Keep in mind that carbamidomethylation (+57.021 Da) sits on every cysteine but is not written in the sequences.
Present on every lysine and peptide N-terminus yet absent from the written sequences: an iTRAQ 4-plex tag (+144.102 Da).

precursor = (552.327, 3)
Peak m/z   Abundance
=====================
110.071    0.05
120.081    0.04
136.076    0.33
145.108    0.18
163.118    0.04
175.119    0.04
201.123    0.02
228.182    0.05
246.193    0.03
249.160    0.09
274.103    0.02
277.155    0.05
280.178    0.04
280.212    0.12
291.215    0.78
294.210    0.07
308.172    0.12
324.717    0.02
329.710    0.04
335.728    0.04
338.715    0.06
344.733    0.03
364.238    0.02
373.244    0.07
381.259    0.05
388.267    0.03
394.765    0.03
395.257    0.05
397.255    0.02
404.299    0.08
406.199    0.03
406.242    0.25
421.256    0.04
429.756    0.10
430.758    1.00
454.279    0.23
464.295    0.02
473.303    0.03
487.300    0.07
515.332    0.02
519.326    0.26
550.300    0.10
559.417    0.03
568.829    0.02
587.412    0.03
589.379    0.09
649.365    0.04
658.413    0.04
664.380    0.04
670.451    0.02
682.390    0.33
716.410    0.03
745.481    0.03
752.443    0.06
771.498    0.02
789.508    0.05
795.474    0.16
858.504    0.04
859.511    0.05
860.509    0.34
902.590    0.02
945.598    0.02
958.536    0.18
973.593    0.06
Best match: KGLTGDIYLDK
Confidence: 0.99
Other contenders: none close
Mods: only the fixed ones
Calculated monoisotopic mass: 1653.9667 Da
Explained intensity: 67%
Protein: Beta-galactosidase (Gm1110, Q0Q237)
Species: Mus musculus
Observed mass: 1653.959 Da
Order not fixed by the main ion series: K1-L3
Labelled peaks:
136.076 → imm(Y)
145.108 → whole tag
249.160 → internal-IY-28
274.103 → internal-TGD
277.155 → internal-IY
291.215 → y1
294.210 → b3^2
335.728 → b4-18^2
344.733 → b4^2
364.238 → b5-18^2
373.244 → b5^2
406.242 → y2
430.758 → b6^2
487.300 → b7^2
519.326 → y3
559.417 → a3
568.829 → b8^2
587.412 → b3
664.380 → y4-18
670.451 → b4-18
682.390 → y4
745.481 → b5
795.474 → y5
860.509 → b6
945.598 → a7
973.593 → b7

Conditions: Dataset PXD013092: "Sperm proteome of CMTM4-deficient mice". In terms of species, the sample is from Mus musculus. The sample: material: sperm; itraq mix: Cmtm4 knockout and wild type. Proteolytic enzyme: trypsin. Mass spectrometer: Q Exactive.